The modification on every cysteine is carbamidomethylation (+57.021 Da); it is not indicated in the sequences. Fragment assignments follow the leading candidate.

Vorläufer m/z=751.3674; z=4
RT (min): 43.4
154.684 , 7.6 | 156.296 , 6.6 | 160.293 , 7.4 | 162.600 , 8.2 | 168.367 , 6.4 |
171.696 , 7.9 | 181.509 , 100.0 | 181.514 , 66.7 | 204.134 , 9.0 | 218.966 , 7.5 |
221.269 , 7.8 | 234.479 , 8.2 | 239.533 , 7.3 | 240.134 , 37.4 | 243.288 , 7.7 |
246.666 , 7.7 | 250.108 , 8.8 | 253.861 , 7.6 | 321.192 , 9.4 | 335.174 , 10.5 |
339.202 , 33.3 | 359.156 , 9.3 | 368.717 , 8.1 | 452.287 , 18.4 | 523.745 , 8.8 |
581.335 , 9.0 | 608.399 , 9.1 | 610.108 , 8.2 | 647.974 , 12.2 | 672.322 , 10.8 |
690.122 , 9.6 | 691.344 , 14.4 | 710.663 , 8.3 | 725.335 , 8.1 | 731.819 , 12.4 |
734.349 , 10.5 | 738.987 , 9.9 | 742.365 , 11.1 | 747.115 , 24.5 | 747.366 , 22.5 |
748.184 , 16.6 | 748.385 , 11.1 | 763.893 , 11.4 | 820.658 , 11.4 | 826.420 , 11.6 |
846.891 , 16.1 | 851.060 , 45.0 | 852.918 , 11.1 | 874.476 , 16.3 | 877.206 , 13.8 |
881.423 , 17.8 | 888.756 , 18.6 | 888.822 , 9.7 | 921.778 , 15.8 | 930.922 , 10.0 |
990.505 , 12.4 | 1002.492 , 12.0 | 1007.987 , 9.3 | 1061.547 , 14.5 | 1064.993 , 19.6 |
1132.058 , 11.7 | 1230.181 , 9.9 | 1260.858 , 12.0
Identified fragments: [(204.134, "y2 +GK"), (335.174, "y3 +M"), (691.344, "y6 +LQD"), (990.505, "y8 +WL"), (1061.547, "y9 +A"), (1064.993, "y19^2"), (851.060, "y23^3"), (888.756, "y24^3 +L"), (921.778, "y25^3 +V"), (240.134, "b2 +[-17.0265]-QK"), (339.202, "b3 +V"), (452.287, "b4 +L"), (874.476, "b8"), (647.974, "b18^3"), (321.192, "b3-H2O"), (747.115, "prec-NH3^4"), (359.156, "internal DTAA"), (747.366, "prec-NH3^4+i")]
Proposed sequence: [-17.0265]-QKVLGLDHPDTAASCDHLAWLLQDMGK (prob. 90%)
Modified residues: cyclisation to pyroglutamate on the N-terminus
Elemental formula: C131H204N36O41S2
Error: -0.7 ppm
Share of listed intensity explained: 37%
Protein match: Uncharacterized protein (CHLRE_16g656200v5, A0A2K3CT72)
Species: Chlamydomonas reinhardtii
Measured neutral mass: 3001.440 Da

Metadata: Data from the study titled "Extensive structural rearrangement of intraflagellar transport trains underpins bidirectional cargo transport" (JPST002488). Sample from Chlamydomonas reinhardtii. The sample: strain: CC-4422 (dhc1b-3, mt+); genotype: dhc1b-3 temperature-sensitive dynein-2 heavy chain mutant; material: cilia; treatment: 34 °C for 10 hours, in situ DSSO cross-linking; medium: Tris-acetate-phosphate (TAP); extract: DSSO cross-linked peptides, size exclusion chromatography fraction; fraction: SEC A4. Digestion protease: trypsin. These spectra were measured on Orbitrap Eclipse.